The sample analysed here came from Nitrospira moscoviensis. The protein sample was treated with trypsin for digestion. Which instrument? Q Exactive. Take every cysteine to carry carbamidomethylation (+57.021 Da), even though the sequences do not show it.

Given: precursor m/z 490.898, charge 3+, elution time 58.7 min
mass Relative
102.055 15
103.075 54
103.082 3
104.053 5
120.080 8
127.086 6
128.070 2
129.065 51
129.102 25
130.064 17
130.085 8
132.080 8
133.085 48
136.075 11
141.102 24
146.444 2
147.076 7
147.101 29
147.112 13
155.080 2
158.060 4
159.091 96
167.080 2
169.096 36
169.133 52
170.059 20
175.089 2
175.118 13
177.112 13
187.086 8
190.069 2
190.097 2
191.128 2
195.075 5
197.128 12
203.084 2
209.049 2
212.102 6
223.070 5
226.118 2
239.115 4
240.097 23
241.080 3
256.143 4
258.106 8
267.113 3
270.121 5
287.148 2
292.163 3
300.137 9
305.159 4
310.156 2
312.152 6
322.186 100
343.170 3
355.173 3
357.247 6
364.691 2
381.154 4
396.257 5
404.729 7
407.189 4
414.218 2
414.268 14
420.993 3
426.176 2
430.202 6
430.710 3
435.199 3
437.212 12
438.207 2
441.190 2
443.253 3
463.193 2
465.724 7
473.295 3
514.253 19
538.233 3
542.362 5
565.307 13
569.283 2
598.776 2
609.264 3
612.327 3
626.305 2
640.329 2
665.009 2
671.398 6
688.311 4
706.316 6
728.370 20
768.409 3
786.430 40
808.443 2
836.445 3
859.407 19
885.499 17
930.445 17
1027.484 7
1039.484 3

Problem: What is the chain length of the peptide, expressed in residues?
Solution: 11 amino acid residues.

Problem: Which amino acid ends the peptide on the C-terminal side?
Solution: That is arginine (R).

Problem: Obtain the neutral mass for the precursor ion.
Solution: 1469.672 Da = 3 × (m/z − 1.00728).

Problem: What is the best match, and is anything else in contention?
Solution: EQWPAMYKDFR (near certain)

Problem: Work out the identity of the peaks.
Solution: a1 = 102.055; imm. M = 104.053; imm. F = 120.080; imm. Y = 136.075; imm. W = 159.091; y1 = 175.118; b2-H2O = 240.097; b2-NH3 = 241.080; b2 = 258.106; PAM internal = 300.137; y2-NH3 = 305.159; y2 = 322.186; y8(3+) = 343.170; WPA internal = 355.173; y5(2+) = 364.691; YKD internal = 407.189; b3-H2O = 426.176; y3 = 437.212; y7(2+) = 465.724; y8(2+) = 514.253; MYKD internal = 538.233; y4 = 565.307; y9-NH3(2+) = 598.776; PAMYKD internal = 706.316; y5 = 728.370; y6 = 859.407; y7 = 930.445